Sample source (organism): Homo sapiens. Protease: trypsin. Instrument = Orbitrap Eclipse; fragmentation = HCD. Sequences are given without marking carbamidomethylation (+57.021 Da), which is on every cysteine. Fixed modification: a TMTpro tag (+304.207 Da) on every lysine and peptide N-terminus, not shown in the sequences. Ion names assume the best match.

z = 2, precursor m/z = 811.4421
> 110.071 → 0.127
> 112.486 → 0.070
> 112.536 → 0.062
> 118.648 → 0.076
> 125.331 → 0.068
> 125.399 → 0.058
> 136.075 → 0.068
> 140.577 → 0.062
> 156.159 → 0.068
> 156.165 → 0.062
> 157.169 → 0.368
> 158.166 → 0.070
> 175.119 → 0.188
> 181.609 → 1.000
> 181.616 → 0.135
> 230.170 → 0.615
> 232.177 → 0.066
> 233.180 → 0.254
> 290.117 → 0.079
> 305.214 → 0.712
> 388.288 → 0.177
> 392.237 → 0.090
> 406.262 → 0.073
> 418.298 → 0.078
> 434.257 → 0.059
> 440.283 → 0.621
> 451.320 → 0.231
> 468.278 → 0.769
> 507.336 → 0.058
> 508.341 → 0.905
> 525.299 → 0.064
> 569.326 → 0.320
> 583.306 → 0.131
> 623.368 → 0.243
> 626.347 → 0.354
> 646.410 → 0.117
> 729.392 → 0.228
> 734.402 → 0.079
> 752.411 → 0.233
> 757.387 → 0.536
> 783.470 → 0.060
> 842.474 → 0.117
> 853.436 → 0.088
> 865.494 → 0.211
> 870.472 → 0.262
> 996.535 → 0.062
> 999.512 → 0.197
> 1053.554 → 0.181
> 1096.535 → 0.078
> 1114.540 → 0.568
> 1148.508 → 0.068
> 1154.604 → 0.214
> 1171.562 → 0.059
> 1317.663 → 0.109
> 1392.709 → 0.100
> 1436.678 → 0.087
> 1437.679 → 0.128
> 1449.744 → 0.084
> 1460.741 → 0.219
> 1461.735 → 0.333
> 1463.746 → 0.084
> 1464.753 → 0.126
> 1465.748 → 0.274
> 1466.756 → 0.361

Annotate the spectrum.
451.320 [y1], 508.341 [y2], 623.368 [y3], 752.411 [y4], 865.494 [y5], 996.535 [y6], 1053.554 [y7], 1154.604 [y8], 468.278 [b1], 569.326 [b2], 626.347 [b3], 757.387 [b4], 870.472 [b5], 999.512 [b6], 1114.540 [b7], 1171.562 [b8], 734.402 [y4-H2O], 1096.535 [b7-H2O], 440.283 [a1], 729.392 [a4], 842.474 [a5], 290.117 [int TGM], 136.075 [immonium Y], 305.214 [whole tag]

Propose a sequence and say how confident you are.
1. YTGMLEDGK (prob. 0.99)

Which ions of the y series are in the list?
y1, y2, y3, y4, y5, y6, y7 and y8.

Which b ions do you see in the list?
b1, b2, b3, b4, b5, b6, b7 and b8.

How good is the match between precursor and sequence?
Calculated m/z: 811.4412; error: +1.1 ppm.